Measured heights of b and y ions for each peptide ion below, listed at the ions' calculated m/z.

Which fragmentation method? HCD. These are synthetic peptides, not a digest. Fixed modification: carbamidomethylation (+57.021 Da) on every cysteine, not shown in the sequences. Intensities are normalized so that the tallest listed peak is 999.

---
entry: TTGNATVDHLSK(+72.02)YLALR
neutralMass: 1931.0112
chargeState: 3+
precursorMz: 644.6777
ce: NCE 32
ms2:
- mass: 203.103
  ab: 625
  assignment: "b2"
- mass: 260.124
  ab: 22
  assignment: "b3"
- mass: 288.203
  ab: 109
  assignment: "y2"
- mass: 359.240
  ab: 186
  assignment: "y3"
- mass: 374.167
  ab: 37
  assignment: "b4"
- mass: 418.255
  ab: 35
  assignment: "y6²⁺"
- mass: 445.204
  ab: 109
  assignment: "b5"
- mass: 461.771
  ab: 12
  assignment: "y7²⁺"
- mass: 472.324
  ab: 173
  assignment: "y4"
- mass: 505.749
  ab: 21
  assignment: "b10²⁺"
- mass: 518.313
  ab: 4
  assignment: "y8²⁺"
- mass: 549.265
  ab: 46
  assignment: "b11²⁺"
- mass: 586.843
  ab: 144
  assignment: "y9²⁺"
- mass: 635.388
  ab: 155
  assignment: "y5"
- mass: 693.891
  ab: 185
  assignment: "y11²⁺"
- mass: 744.414
  ab: 356
  assignment: "y12²⁺"
- mass: 760.347
  ab: 13
  assignment: "b8"
- mass: 779.933
  ab: 384
  assignment: "y13²⁺"
- mass: 822.915
  ab: 24
  assignment: "b15²⁺"
- mass: 835.504
  ab: 95
  assignment: "y6"
- mass: 836.954
  ab: 164
  assignment: "y14²⁺"
- mass: 865.465
  ab: 999
  assignment: "y15²⁺"
- mass: 879.457
  ab: 23
  assignment: "b16²⁺"
- mass: 897.406
  ab: 23
  assignment: "b9"
- mass: 915.989
  ab: 177
  assignment: "y16²⁺"
- mass: 922.536
  ab: 442
  assignment: "y7"
- mass: 1010.490
  ab: 65
  assignment: "b10"
- mass: 1035.620
  ab: 181
  assignment: "y8"
- mass: 1097.522
  ab: 9
  assignment: "b11"
- mass: 1172.679
  ab: 100
  assignment: "y9"
- mass: 1287.706
  ab: 197
  assignment: "y10"
- mass: 1386.774
  ab: 33
  assignment: "y11"
- mass: 1573.786
  ab: 2
  assignment: "b14"

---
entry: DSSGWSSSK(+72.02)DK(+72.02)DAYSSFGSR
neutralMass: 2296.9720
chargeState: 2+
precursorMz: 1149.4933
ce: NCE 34
ms2:
- mass: 175.119
  ab: 340
  assignment: "y1"
- mass: 319.172
  ab: 368
  assignment: "y3"
- mass: 347.120
  ab: 159
  assignment: "b4"
- mass: 466.241
  ab: 220
  assignment: "y4"
- mass: 533.199
  ab: 211
  assignment: "b5"
- mass: 553.273
  ab: 302
  assignment: "y5"
- mass: 640.305
  ab: 999
  assignment: "y6"
- mass: 803.368
  ab: 683
  assignment: "y7"
- mass: 874.405
  ab: 888
  assignment: "y8"
- mass: 989.432
  ab: 552
  assignment: "y9"
- mass: 1189.548
  ab: 591
  assignment: "y10"
- mass: 1304.575
  ab: 728
  assignment: "y11"
- mass: 1504.691
  ab: 394
  assignment: "y12"
- mass: 1591.724
  ab: 384
  assignment: "y13"
- mass: 1678.755
  ab: 518
  assignment: "y14"
- mass: 1765.787
  ab: 657
  assignment: "y15"

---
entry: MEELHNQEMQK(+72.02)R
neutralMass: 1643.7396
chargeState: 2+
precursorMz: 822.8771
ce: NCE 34
ms2:
- mass: 175.119
  ab: 182
  assignment: "y1"
- mass: 261.090
  ab: 393
  assignment: "b2"
- mass: 375.235
  ab: 88
  assignment: "y2"
- mass: 390.133
  ab: 462
  assignment: "b3"
- mass: 503.217
  ab: 36
  assignment: "b4"
- mass: 503.294
  ab: 113
  assignment: "y3"
- mass: 571.734
  ab: 5
  assignment: "b9²⁺"
- mass: 571.772
  ab: 397
  assignment: "y8²⁺"
- mass: 628.314
  ab: 84
  assignment: "y9²⁺"
- mass: 634.334
  ab: 204
  assignment: "y4"
- mass: 640.276
  ab: 132
  assignment: "b5"
- mass: 692.836
  ab: 55
  assignment: "y10²⁺"
- mass: 754.319
  ab: 83
  assignment: "b6"
- mass: 757.357
  ab: 35
  assignment: "y11²⁺"
- mass: 763.377
  ab: 208
  assignment: "y5"
- mass: 882.377
  ab: 45
  assignment: "b7"
- mass: 891.435
  ab: 343
  assignment: "y6"
- mass: 1005.478
  ab: 999
  assignment: "y7"
- mass: 1011.420
  ab: 63
  assignment: "b8"
- mass: 1142.537
  ab: 568
  assignment: "y8"
- mass: 1255.621
  ab: 100
  assignment: "y9"
- mass: 1270.519
  ab: 23
  assignment: "b10"
- mass: 1384.664
  ab: 65
  assignment: "y10"
- mass: 1470.635
  ab: 11
  assignment: "b11"
- mass: 1513.706
  ab: 13
  assignment: "y11"

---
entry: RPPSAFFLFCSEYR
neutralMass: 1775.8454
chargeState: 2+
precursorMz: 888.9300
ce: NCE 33
ms2:
- mass: 175.119
  ab: 682
  assignment: "y1"
- mass: 338.182
  ab: 999
  assignment: "y2"
- mass: 532.290
  ab: 185
  assignment: "b9²⁺"
- mass: 656.352
  ab: 117
  assignment: "b6"
- mass: 801.874
  ab: 78
  assignment: "b13²⁺"
- mass: 803.420
  ab: 130
  assignment: "b7"
- mass: 810.879
  ab: 562
  assignment: "y13²⁺"
- mass: 916.504
  ab: 340
  assignment: "b8"
- mass: 974.440
  ab: 119
  assignment: "y7"
- mass: 1063.572
  ab: 297
  assignment: "b9"
- mass: 1121.508
  ab: 136
  assignment: "y8"
- mass: 1268.577
  ab: 119
  assignment: "y9"
- mass: 1339.614
  ab: 103
  assignment: "y10"
- mass: 1426.646
  ab: 97
  assignment: "y11"
- mass: 1439.678
  ab: 585
  assignment: "b12"
- mass: 1523.699
  ab: 235
  assignment: "y12"
- mass: 1620.752
  ab: 592
  assignment: "y13"

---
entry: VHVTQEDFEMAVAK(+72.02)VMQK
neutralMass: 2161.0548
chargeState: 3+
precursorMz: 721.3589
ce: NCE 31
ms2:
- mass: 147.113
  ab: 900
  assignment: "y1"
- mass: 275.171
  ab: 115
  assignment: "y2"
- mass: 336.203
  ab: 262
  assignment: "b3"
- mass: 388.720
  ab: 38
  assignment: "y6²⁺"
- mass: 406.212
  ab: 403
  assignment: "y3"
- mass: 437.251
  ab: 126
  assignment: "b4"
- mass: 473.773
  ab: 194
  assignment: "y8²⁺"
- mass: 505.280
  ab: 490
  assignment: "y4"
- mass: 543.249
  ab: 331
  assignment: "b9²⁺"
- mass: 694.352
  ab: 78
  assignment: "b6"
- mass: 705.396
  ab: 999
  assignment: "y5"
- mass: 776.433
  ab: 692
  assignment: "y6"
- mass: 809.379
  ab: 389
  assignment: "b7"
- mass: 863.413
  ab: 218
  assignment: "y14²⁺"
- mass: 875.502
  ab: 31
  assignment: "y7"
- mass: 946.539
  ab: 432
  assignment: "y8"
- mass: 956.447
  ab: 505
  assignment: "b8"
- mass: 1085.490
  ab: 191
  assignment: "b9"
- mass: 1287.567
  ab: 81
  assignment: "b11"

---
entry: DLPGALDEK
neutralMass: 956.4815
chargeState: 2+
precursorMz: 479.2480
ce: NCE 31
ms2:
- mass: 147.113
  ab: 381
  assignment: "y1"
- mass: 229.118
  ab: 236
  assignment: "b2"
- mass: 276.155
  ab: 328
  assignment: "y2"
- mass: 288.155
  ab: 13
  assignment: "y5²⁺"
- mass: 365.193
  ab: 999
  assignment: "y7²⁺"
- mass: 383.193
  ab: 1
  assignment: "b4"
- mass: 391.182
  ab: 91
  assignment: "y3"
- mass: 454.230
  ab: 394
  assignment: "b5"
- mass: 504.266
  ab: 64
  assignment: "y4"
- mass: 575.304
  ab: 53
  assignment: "y5"
- mass: 632.325
  ab: 284
  assignment: "y6"
- mass: 729.378
  ab: 614
  assignment: "y7"

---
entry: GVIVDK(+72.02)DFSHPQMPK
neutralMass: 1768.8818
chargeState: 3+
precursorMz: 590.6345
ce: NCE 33
ms2:
- mass: 147.113
  ab: 234
  assignment: "y1"
- mass: 157.097
  ab: 378
  assignment: "b2"
- mass: 244.166
  ab: 866
  assignment: "y2"
- mass: 270.181
  ab: 350
  assignment: "b3"
- mass: 375.206
  ab: 232
  assignment: "y3"
- mass: 486.242
  ab: 61
  assignment: "y8²⁺"
- mass: 503.265
  ab: 52
  assignment: "y4"
- mass: 517.264
  ab: 67
  assignment: "b9²⁺"
- mass: 543.755
  ab: 72
  assignment: "y9²⁺"
- mass: 600.317
  ab: 999
  assignment: "y5"
- mass: 643.814
  ab: 371
  assignment: "y10²⁺"
- mass: 701.327
  ab: 973
  assignment: "y11²⁺"
- mass: 737.376
  ab: 168
  assignment: "y6"
- mass: 750.861
  ab: 651
  assignment: "y12²⁺"
- mass: 807.403
  ab: 191
  assignment: "y13²⁺"
- mass: 824.408
  ab: 294
  assignment: "y7"
- mass: 971.477
  ab: 312
  assignment: "y8"
- mass: 1086.504
  ab: 466
  assignment: "y9"
- mass: 1286.620
  ab: 71
  assignment: "y10"
- mass: 1401.647
  ab: 165
  assignment: "y11"

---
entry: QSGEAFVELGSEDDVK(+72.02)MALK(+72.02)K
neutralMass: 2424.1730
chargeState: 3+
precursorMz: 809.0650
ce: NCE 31
ms2:
- mass: 147.113
  ab: 616
  assignment: "y1"
- mass: 216.098
  ab: 112
  assignment: "b2"
- mass: 331.699
  ab: 12
  assignment: "y5²⁺"
- mass: 347.229
  ab: 999
  assignment: "y2"
- mass: 402.162
  ab: 106
  assignment: "b4"
- mass: 431.757
  ab: 120
  assignment: "y6²⁺"
- mass: 460.313
  ab: 515
  assignment: "y3"
- mass: 473.199
  ab: 119
  assignment: "b5"
- mass: 481.291
  ab: 86
  assignment: "y7²⁺"
- mass: 531.350
  ab: 746
  assignment: "y4"
- mass: 620.267
  ab: 331
  assignment: "b6"
- mass: 662.391
  ab: 728
  assignment: "y5"
- mass: 719.336
  ab: 245
  assignment: "b7"
- mass: 789.408
  ab: 30
  assignment: "y13²⁺"
- mass: 848.378
  ab: 423
  assignment: "b8"
- mass: 862.507
  ab: 696
  assignment: "y6"
- mass: 882.402
  ab: 9
  assignment: "b16²⁺"
- mass: 947.922
  ab: 11
  assignment: "b17²⁺"
- mass: 961.463
  ab: 112
  assignment: "b9"
- mass: 961.575
  ab: 232
  assignment: "y7"
- mass: 983.441
  ab: 10
  assignment: "b18²⁺"
- mass: 1012.516
  ab: 9
  assignment: "y17²⁺"
- mass: 1018.484
  ab: 77
  assignment: "b10"
- mass: 1076.602
  ab: 125
  assignment: "y8"
- mass: 1105.516
  ab: 57
  assignment: "b11"
- mass: 1191.629
  ab: 257
  assignment: "y9"
- mass: 1234.559
  ab: 3
  assignment: "b12"
- mass: 1320.672
  ab: 95
  assignment: "y10"
- mass: 1407.704
  ab: 140
  assignment: "y11"
- mass: 1464.613
  ab: 24
  assignment: "b14"
- mass: 1464.725
  ab: 200
  assignment: "y12"
- mass: 1563.681
  ab: 64
  assignment: "b15"
- mass: 1577.809
  ab: 34
  assignment: "y13"
- mass: 1763.797
  ab: 11
  assignment: "b16"

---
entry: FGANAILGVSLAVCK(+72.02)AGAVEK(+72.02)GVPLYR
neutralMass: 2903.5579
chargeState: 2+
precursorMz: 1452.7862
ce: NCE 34
ms2:
- mass: 175.119
  ab: 266
  assignment: "y1"
- mass: 390.177
  ab: 153
  assignment: "b4"
- mass: 461.214
  ab: 456
  assignment: "b5"
- mass: 548.319
  ab: 999
  assignment: "y4"
- mass: 574.298
  ab: 254
  assignment: "b6"
- mass: 647.388
  ab: 111
  assignment: "y5"
- mass: 704.409
  ab: 390
  assignment: "y6"
- mass: 843.472
  ab: 151
  assignment: "b9"
- mass: 904.525
  ab: 335
  assignment: "y7"
- mass: 1033.568
  ab: 216
  assignment: "y8"
- mass: 1132.636
  ab: 247
  assignment: "y9"
- mass: 1203.673
  ab: 149
  assignment: "y10"
- mass: 1260.695
  ab: 567
  assignment: "y11"
- mass: 1331.732
  ab: 363
  assignment: "y12"
- mass: 1531.848
  ab: 127
  assignment: "y13"

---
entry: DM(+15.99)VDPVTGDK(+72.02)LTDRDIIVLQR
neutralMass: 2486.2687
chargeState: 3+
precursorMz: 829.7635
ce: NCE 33
ms2:
- mass: 175.119
  ab: 210
  assignment: "y1"
- mass: 263.070
  ab: 421
  assignment: "b2"
- mass: 303.178
  ab: 135
  assignment: "y2"
- mass: 362.138
  ab: 63
  assignment: "b3"
- mass: 416.262
  ab: 195
  assignment: "y3"
- mass: 477.165
  ab: 64
  assignment: "b4"
- mass: 506.817
  ab: 56
  assignment: "y8²⁺"
- mass: 741.498
  ab: 52
  assignment: "y6"
- mass: 771.454
  ab: 159
  assignment: "y12²⁺"
- mass: 857.478
  ab: 342
  assignment: "y14²⁺"
- mass: 908.002
  ab: 170
  assignment: "y15²⁺"
- mass: 957.536
  ab: 62
  assignment: "y16²⁺"
- mass: 1006.063
  ab: 999
  assignment: "y17²⁺"
- mass: 1012.626
  ab: 31
  assignment: "y8"
- mass: 1063.576
  ab: 261
  assignment: "y18²⁺"
- mass: 1113.110
  ab: 161
  assignment: "y19²⁺"

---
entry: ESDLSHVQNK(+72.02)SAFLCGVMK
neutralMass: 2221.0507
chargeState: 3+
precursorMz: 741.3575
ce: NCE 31
ms2:
- mass: 147.113
  ab: 999
  assignment: "y1"
- mass: 217.082
  ab: 404
  assignment: "b2"
- mass: 278.153
  ab: 566
  assignment: "y2"
- mass: 332.109
  ab: 302
  assignment: "b3"
- mass: 377.222
  ab: 111
  assignment: "y3"
- mass: 434.243
  ab: 662
  assignment: "y4"
- mass: 505.731
  ab: 12
  assignment: "b9²⁺"
- mass: 594.274
  ab: 112
  assignment: "y5"
- mass: 605.789
  ab: 244
  assignment: "b10²⁺"
- mass: 649.305
  ab: 319
  assignment: "b11²⁺"
- mass: 669.284
  ab: 330
  assignment: "b6"
- mass: 684.823
  ab: 125
  assignment: "b12²⁺"
- mass: 727.860
  ab: 51
  assignment: "y12²⁺"
- mass: 758.357
  ab: 128
  assignment: "b13²⁺"
- mass: 768.352
  ab: 427
  assignment: "b7"
- mass: 896.411
  ab: 440
  assignment: "b8"
- mass: 945.982
  ab: 95
  assignment: "y16²⁺"
- mass: 1010.454
  ab: 704
  assignment: "b9"
- mass: 1012.495
  ab: 43
  assignment: "y9"
- mass: 1047.011
  ab: 49
  assignment: "y18²⁺"
- mass: 1210.570
  ab: 83
  assignment: "b10"
- mass: 1326.654
  ab: 41
  assignment: "y11"
- mass: 1368.639
  ab: 59
  assignment: "b12"
- mass: 1515.707
  ab: 17
  assignment: "b13"
- mass: 1553.781
  ab: 19
  assignment: "y13"

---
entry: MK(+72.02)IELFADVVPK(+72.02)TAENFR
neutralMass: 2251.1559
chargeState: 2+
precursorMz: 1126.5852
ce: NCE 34
ms2:
- mass: 175.119
  ab: 152
  assignment: "y1"
- mass: 322.187
  ab: 55
  assignment: "y2"
- mass: 332.164
  ab: 551
  assignment: "b2"
- mass: 436.230
  ab: 86
  assignment: "y3"
- mass: 445.248
  ab: 260
  assignment: "b3"
- mass: 574.291
  ab: 168
  assignment: "b4"
- mass: 636.310
  ab: 55
  assignment: "y5"
- mass: 687.375
  ab: 37
  assignment: "b5"
- mass: 737.358
  ab: 57
  assignment: "y6"
- mass: 937.474
  ab: 32
  assignment: "y7"
- mass: 1034.526
  ab: 999
  assignment: "y8"
- mass: 1133.595
  ab: 321
  assignment: "y9"
- mass: 1232.663
  ab: 288
  assignment: "y10"
- mass: 1347.690
  ab: 266
  assignment: "y11"
- mass: 1418.727
  ab: 334
  assignment: "y12"
- mass: 1565.796
  ab: 257
  assignment: "y13"
- mass: 1678.880
  ab: 91
  assignment: "y14"
- mass: 1807.922
  ab: 56
  assignment: "y15"
- mass: 1921.007
  ab: 47
  assignment: "y16"

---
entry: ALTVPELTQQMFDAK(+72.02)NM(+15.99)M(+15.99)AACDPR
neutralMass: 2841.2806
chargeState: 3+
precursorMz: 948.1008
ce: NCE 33
ms2:
- mass: 175.119
  ab: 66
  assignment: "y1"
- mass: 185.128
  ab: 160
  assignment: "b2"
- mass: 272.172
  ab: 999
  assignment: "y2"
- mass: 286.176
  ab: 201
  assignment: "b3"
- mass: 385.245
  ab: 29
  assignment: "b4"
- mass: 387.199
  ab: 54
  assignment: "y3"
- mass: 724.424
  ab: 3
  assignment: "b7"
- mass: 836.339
  ab: 4
  assignment: "y7"
- mass: 930.464
  ab: 15
  assignment: "b16²⁺"
- mass: 1081.589
  ab: 9
  assignment: "b10"

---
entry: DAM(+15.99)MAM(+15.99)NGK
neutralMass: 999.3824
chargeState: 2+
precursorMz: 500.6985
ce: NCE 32
ms2:
- mass: 147.113
  ab: 190
  assignment: "y1"
- mass: 187.071
  ab: 466
  assignment: "b2"
- mass: 204.134
  ab: 101
  assignment: "y2"
- mass: 318.177
  ab: 196
  assignment: "y3"
- mass: 334.107
  ab: 702
  assignment: "b3"
- mass: 334.149
  ab: 47
  assignment: "y6²⁺"
- mass: 407.666
  ab: 271
  assignment: "y7²⁺"
- mass: 443.185
  ab: 108
  assignment: "y8²⁺"
- mass: 465.147
  ab: 40
  assignment: "b4"
- mass: 465.213
  ab: 268
  assignment: "y4"
- mass: 536.184
  ab: 33
  assignment: "b5"
- mass: 536.250
  ab: 946
  assignment: "y5"
- mass: 667.290
  ab: 999
  assignment: "y6"
- mass: 814.326
  ab: 141
  assignment: "y7"